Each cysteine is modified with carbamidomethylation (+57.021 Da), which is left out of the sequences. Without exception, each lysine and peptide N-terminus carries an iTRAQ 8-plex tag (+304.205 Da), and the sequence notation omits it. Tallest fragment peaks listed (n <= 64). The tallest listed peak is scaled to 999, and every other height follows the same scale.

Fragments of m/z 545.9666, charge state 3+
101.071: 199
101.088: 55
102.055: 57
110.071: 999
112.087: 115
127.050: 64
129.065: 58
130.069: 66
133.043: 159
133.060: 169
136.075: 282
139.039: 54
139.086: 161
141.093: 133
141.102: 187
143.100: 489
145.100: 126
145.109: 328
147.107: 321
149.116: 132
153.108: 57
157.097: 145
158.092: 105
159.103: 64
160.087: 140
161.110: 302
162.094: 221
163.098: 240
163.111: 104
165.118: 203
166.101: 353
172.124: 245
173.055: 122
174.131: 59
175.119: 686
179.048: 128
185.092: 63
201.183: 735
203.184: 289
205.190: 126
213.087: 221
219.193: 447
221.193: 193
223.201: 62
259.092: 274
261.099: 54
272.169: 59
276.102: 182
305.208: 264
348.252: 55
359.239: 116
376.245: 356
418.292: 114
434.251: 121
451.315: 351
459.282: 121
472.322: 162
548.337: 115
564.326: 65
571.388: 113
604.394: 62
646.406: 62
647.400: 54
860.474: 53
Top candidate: ATSPDSSDVIIAR
Chance of being right: 0.90
Also possible: -
Mods: only the fixed ones; Precursor mass error: -0.2 ppm; Explained intensity: 18%; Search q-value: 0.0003; Source protein: Cuticular protein 49Ae (Cpr49Ae, Q95RB2); Location: 64-76; Measured neutral mass: 1634.878 Da
Ions assigned: immonium R-NH3 = 112.087, y_1-NH3 = 158.092, y_1 = 175.119, cleaved tag = 305.208, a_1 = 348.252, y_3 = 359.239, b_1 = 376.245, b_2-H2O = 459.282, y_4 = 472.322, b_3 = 564.326, y_5 = 571.388, y_8 = 860.474

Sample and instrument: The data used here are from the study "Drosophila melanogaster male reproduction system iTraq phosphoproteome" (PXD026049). The sample comes from Drosophila melanogaster. The study asks how Wolbachia (wMel) infection changes the phosphoproteome of the male reproductive system of Drosophila melanogaster, in relation to spermatogenesis. Male reproductive systems from Wolbachia-infected flies and uninfected (Wolbachia-free) flies were compared in three biological replicates each using iTRAQ labelling and phosphopeptide enrichment. Sample details: material: male reproductive system (testis, accessory gland, ejaculatory duct, ejaculatory bulb); extract: TiO2 phosphopeptide enrichment; mixed conditions: Wolbachia wMel-infected and uninfected males, 3 replicates each. Proteolysis was carried out with trypsin. Mass spectrometer Q Exactive HF, fragmentation HCD.